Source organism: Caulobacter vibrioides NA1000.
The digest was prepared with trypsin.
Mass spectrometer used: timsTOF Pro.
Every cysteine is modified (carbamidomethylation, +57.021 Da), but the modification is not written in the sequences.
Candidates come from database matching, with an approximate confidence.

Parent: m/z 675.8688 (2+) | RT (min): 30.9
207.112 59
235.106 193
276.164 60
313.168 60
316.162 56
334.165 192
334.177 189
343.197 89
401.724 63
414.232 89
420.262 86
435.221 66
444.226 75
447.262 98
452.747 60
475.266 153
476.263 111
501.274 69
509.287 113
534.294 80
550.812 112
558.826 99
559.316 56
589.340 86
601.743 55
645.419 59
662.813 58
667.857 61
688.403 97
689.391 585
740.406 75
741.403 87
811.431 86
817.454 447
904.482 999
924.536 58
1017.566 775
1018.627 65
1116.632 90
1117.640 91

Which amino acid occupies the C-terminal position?
Arginine (R)

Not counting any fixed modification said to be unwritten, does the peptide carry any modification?
None.

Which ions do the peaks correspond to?
207.112 -> a2, 235.106 -> b2, 276.164 -> y2, 316.162 -> b3-H2O, 334.177 -> b3, 343.197 -> internal-QTL, 414.232 -> internal-TLQA, 444.226 -> y8-NH3^2, 447.262 -> b4, 452.747 -> y8^2, 475.266 -> y4, 509.287 -> y9^2, 534.294 -> b5, 558.826 -> y10^2, 689.391 -> y6, 817.454 -> y7, 904.482 -> y8, 1017.566 -> y9, 1116.632 -> y10, 1117.640 -> y10 isotope

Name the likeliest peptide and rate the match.
YAVLSQTLQATR
Match probability: 0.99
Could also be: none

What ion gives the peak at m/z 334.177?
It is b3 at m/z 334.177: the first 3 residues (YAV), charge 1+.